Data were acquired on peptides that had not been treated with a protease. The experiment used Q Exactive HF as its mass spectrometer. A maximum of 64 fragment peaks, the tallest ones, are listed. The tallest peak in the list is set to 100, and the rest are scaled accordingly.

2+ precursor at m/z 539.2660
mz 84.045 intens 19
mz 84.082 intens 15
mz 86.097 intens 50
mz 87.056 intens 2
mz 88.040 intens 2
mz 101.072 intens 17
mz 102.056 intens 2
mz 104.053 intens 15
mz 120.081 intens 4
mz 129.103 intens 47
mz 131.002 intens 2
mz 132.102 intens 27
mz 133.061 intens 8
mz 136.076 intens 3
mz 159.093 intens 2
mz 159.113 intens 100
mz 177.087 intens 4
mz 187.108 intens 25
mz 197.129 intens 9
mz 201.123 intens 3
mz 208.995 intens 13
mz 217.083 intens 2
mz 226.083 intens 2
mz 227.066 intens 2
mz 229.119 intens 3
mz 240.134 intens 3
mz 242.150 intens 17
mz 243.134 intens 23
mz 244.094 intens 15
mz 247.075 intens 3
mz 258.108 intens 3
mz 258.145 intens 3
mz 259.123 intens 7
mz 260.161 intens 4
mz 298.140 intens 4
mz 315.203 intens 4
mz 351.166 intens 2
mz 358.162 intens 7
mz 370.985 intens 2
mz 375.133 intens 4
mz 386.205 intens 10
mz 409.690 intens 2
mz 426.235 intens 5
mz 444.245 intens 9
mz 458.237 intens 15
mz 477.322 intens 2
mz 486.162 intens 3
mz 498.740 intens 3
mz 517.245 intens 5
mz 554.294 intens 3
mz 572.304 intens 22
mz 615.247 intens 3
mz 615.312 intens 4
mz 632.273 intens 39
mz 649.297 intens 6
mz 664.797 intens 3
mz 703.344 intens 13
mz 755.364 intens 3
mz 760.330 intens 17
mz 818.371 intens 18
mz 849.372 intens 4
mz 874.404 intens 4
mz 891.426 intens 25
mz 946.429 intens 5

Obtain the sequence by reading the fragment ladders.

A precursor at m/z 539.2660 with charge 2+ means a neutral mass of 1076.517 Da.

Start at 19.018 (water plus a proton) and follow the y series from the C-terminus:
y1 132.102: +113.084 = L/I
y2 260.161: +128.059 = Q
y? 891.426: +631.265 = a stretch of undetermined residues
Last y -> MH+ (whole peptide): 186.10 = a gap that may be W, or S + V (this step gives no order)

From a start of one proton (1.007), the b ions read from the N-terminal end:
b2 187.108: +186.101 = a gap that may be S + V (this step gives no order)
b3 315.203: +128.095 = K
b4 444.245: +129.042 = E
b5 572.304: +128.059 = Q
b6 703.344: +131.040 = M
b7 818.371: +115.027 = D
b8 946.429: +128.058 = Q
Final b -> MH+ less water: 113.09 = L/I

From these steps alone: {186.101}KEQMDQL. Mass does not tell L from I, so L stands for either.

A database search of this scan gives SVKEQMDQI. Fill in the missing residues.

SV accounts for the 186.101 gap (calc. 186.100).
The whole peptide comes to 1076.517 Da, against 1076.517 measured.

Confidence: 99%
Annotation:
  84.045 immonium E-H2O
  84.082 immonium K-NH3
  86.097 immonium L/I
  88.040 immonium D
  101.072 immonium Q
  102.056 immonium E
  104.053 immonium M
  132.102 y1
  159.113 a2
  187.108 b2
  240.134 internal KE-H2O
  242.150 y2-H2O
  243.134 y2-NH3
  244.094 internal DQ
  247.075 internal MD
  258.108 internal EQ
  258.145 internal KE
  260.161 y2
  315.203 b3
  358.162 y3-NH3
  375.133 internal QMD
  386.205 internal KEQ
  409.690 b7++
  426.235 b4-H2O
  444.245 b4
  517.245 internal KEQM
  554.294 b5-H2O
  572.304 b5
  703.344 b6
  818.371 b7
  874.404 y7-NH3
  891.426 y7
  946.429 b8